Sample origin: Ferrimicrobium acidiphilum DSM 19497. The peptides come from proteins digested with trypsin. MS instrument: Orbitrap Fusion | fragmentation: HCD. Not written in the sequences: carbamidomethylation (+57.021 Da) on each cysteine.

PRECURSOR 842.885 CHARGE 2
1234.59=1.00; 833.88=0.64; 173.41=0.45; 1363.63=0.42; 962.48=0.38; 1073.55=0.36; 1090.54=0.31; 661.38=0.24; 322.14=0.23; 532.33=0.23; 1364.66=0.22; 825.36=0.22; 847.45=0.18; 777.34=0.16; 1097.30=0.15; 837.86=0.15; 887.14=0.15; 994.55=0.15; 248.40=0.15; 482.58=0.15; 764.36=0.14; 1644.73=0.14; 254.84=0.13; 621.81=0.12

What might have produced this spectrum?
TGYEGSQDWEMILR - 0.99

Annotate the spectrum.
b3 = 322.14; y4 = 532.33; y5 = 661.38; prec-H2O(2+) = 833.88; y6 = 847.45; y7 = 962.48; y8 = 1090.54; y10 = 1234.59; y11 = 1363.63